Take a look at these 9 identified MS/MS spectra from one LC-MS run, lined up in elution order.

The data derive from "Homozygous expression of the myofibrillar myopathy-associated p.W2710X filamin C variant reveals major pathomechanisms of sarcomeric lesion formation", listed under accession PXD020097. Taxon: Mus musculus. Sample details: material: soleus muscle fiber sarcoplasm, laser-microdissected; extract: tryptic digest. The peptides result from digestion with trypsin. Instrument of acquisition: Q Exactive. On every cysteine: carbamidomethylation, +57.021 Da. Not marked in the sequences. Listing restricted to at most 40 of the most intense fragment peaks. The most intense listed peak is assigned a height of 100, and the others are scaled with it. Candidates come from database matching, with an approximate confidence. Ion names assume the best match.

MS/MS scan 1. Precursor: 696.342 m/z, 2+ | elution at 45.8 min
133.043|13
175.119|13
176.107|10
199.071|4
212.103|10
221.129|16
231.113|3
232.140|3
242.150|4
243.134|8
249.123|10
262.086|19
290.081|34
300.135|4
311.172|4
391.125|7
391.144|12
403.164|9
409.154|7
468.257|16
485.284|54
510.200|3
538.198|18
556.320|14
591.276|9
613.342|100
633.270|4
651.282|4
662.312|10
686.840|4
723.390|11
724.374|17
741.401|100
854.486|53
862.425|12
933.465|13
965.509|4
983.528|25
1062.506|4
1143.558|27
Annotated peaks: y1 at 175.119 | y4 at 485.284 | y5 at 556.320 | y6 at 613.342 | y7 at 741.401 | y8 at 854.486 | y9 at 983.528 | y10 at 1143.558 | b2 at 249.123 | b3 at 409.154 | b4 at 538.198 | b5 at 651.282 | y4-17 at 468.257 | y7-17 at 724.374 | y9-18 at 965.509 | b2-18 at 231.113 | b3-18 at 391.144 | b5-18 at 633.270 | a2 at 221.129 | a4 at 510.200 | int. PN at 212.103 | int. IQ at 242.150 | int. EI at 243.134 | int. TC at 262.086 | int. CE at 290.081 | int. PNV at 311.172 | int. TCE at 391.125 | int. CEI at 403.164 | imm(C(cam)) at 133.043
Matches: {"FTCEIQGAPNVR": "99%"}
Mods: only the fixed ones; Theoretical neutral mass: 1390.6663 Da; Backbone bonds with an ion: 8 of 11; Stretches of unproven order: F1-T2, P9-V11

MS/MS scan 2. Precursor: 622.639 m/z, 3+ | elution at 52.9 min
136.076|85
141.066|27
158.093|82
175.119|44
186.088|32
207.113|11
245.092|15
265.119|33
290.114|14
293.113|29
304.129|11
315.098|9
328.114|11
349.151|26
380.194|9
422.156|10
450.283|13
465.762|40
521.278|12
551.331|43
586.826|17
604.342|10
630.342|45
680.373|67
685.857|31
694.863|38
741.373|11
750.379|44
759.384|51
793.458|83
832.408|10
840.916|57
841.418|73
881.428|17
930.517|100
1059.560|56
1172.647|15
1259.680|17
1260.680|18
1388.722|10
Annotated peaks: y1 at 175.119 | y3 at 450.283 | y4 at 551.331 | y5 at 680.373 | y6 at 793.458 | y7 at 930.517 | y7^2 at 465.762 | y8 at 1059.560 | y9 at 1172.647 | y9^2 at 586.826 | y10 at 1259.680 | y10^2 at 630.342 | y11 at 1388.722 | y11^2 at 694.863 | y12^2 at 759.384 | y13^2 at 840.916 | b2 at 186.088 | b3 at 349.151 | y8-18^2 at 521.278 | y11-18^2 at 685.857 | y12-18^2 at 750.379 | y13-17^2 at 832.408 | a2 at 158.093 | int. YE-28 at 265.119 | int. YE at 293.113 | int. LEH at 380.194 | int. YEE at 422.156 | imm(Y) at 136.076 | y13^2 iso1 at 841.418 | y10 iso1 at 1260.680
Matches: {"NAYEESLEHLETFKR": "99%"}
Mods: none; Theoretical neutral mass: 1864.8955 Da; Backbone bonds with an ion: 12 of 14; Stretches of unproven order: N1-A2, F13-K14

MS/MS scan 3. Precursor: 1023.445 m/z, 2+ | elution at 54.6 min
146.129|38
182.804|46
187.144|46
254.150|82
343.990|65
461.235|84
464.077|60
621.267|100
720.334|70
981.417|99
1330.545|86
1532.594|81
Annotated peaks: y4 at 461.235 | y5 at 621.267 | y6 at 720.334 | y8 at 981.417 | y11 at 1330.545 | y13 at 1532.594 | b3-18 at 254.150
Matches: {"GLTIEDSGEYTCVCGQEK": "90%"}
Mods: only the fixed ones; Theoretical neutral mass: 2044.8718 Da; Backbone bonds with an ion: 6 of 17; Stretches of unproven order: G1-E5, D6-S7, G8-Y10, T11-C12, G15-K18

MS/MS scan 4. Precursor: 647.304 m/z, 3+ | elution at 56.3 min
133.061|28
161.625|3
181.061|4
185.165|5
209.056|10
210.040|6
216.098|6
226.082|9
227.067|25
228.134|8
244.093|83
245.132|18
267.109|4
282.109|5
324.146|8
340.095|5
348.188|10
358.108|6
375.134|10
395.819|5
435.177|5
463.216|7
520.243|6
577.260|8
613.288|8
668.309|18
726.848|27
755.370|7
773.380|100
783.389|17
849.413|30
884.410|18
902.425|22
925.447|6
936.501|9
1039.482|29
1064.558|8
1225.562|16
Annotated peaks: y4 at 348.188 | y5 at 463.216 | y6 at 577.260 | y8 at 773.380 | y9 at 902.425 | y10 at 1039.482 | y10^2 at 520.243 | y11 at 1225.562 | y11^2 at 613.288 | y13^2 at 726.848 | y14^2 at 783.389 | b2 at 244.093 | b3 at 375.134 | y8-18 at 755.370 | y12-18^2 at 668.309 | b2-18 at 226.082 | b2-17 at 227.067 | b3-17 at 358.108 | a2 at 216.098 | int. VQ at 228.134 | int. ML at 245.132 | int. HE at 267.109 | int. WH at 324.146
Matches: {"DQMLVQWHEPVNDGGSK": "99%"}
Mods: none; Theoretical neutral mass: 1938.8894 Da; Backbone bonds with an ion: 10 of 16; Stretches of unproven order: D1-Q2, V5-Q6, P10-V11, G14-K17

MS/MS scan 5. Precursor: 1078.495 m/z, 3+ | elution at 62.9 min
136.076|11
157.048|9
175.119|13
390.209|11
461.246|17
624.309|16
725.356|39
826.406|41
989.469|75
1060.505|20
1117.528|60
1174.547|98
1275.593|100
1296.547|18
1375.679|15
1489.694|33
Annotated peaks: y1 at 175.119 | y3 at 390.209 | y4 at 461.246 | y5 at 624.309 | y6 at 725.356 | y7 at 826.406 | y8 at 989.469 | y9 at 1060.505 | y10 at 1117.528 | y11 at 1174.547 | y12 at 1275.593 | y14 at 1489.694 | b12 at 1296.547 | imm(Y) at 136.076
Matches: {"AVCTNYKGEASDYATLDVTGGAYTTYASQR": "90%"}
Mods: only the fixed ones; Theoretical neutral mass: 3232.4619 Da; Backbone bonds with an ion: 13 of 29; Stretches of unproven order: A1-D12, Y13-L16, D17-V18, S28-Q29

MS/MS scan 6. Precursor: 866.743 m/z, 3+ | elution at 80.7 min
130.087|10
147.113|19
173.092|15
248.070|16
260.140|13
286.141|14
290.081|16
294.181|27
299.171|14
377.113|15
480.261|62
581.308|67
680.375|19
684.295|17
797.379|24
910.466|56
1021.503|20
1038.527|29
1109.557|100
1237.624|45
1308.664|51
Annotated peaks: y1 at 147.113 | y2 at 294.181 | y3 at 480.261 | y4 at 581.308 | y5 at 680.375 | y7 at 910.466 | y8 at 1038.527 | y9 at 1109.557 | y10 at 1237.624 | y11 at 1308.664 | y1-17 at 130.087 | y8-17 at 1021.503 | b8-18 at 684.295 | b9-18 at 797.379 | a2 at 173.092 | int. SC at 248.070 | int. CE at 290.081 | int. VAQ at 299.171 | int. SCE at 377.113
Matches: {"AEAGNSATLSCEVAQAQTEVTWFK": "90%"}
Mods: only the fixed ones; Theoretical neutral mass: 2597.2068 Da; Backbone bonds with an ion: 10 of 23; Stretches of unproven order: A1-V13, T18-E19

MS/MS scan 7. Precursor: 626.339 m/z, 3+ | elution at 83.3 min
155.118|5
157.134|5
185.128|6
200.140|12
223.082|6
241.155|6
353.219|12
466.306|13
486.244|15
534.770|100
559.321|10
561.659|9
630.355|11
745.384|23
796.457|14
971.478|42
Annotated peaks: y5 at 559.321 | y6 at 630.355 | y7 at 745.384 | y9 at 971.478 | y9^2 at 486.244 | y10^2 at 534.770 | b5-18 at 466.306 | int. LA-28 at 157.134 | int. LA at 185.128
Matches: {"LSVLALPDPPEDAEVVGR": "90%"}
Mods: none; Theoretical neutral mass: 1875.9942 Da; Backbone bonds with an ion: 5 of 17; Stretches of unproven order: L1-D8, P10-E11, E14-R18

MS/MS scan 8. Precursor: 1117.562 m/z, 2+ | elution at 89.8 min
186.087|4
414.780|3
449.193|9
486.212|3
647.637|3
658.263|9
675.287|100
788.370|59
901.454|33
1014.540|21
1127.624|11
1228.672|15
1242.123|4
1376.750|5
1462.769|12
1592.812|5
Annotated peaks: y3 at 449.193 | y5 at 675.287 | y6 at 788.370 | y7 at 901.454 | y8 at 1014.540 | y9 at 1127.624 | y10 at 1228.672 | y12 at 1462.769 | b2 at 186.087 | y5-17 at 658.263
Matches: {"ANIENTESFTLLIIPECNR": "99%"}
Mods: only the fixed ones; Theoretical neutral mass: 2233.1049 Da; Backbone bonds with an ion: 9 of 18; Stretches of unproven order: A1-N2, I3-E7, S8-F9, P15-E16, C17-R19

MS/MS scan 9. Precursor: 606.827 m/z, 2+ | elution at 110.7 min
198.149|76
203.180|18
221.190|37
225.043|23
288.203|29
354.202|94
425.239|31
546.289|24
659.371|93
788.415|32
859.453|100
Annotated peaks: y2 at 288.203 | y4 at 546.289 | y5 at 659.371 | y6 at 788.415 | b4 at 425.239
Matches: {"DLPVELEELR": "90%"}
Mods: none; Theoretical neutral mass: 1211.6398 Da; Backbone bonds with an ion: 4 of 9; Stretches of unproven order: D1-V4, L9-R10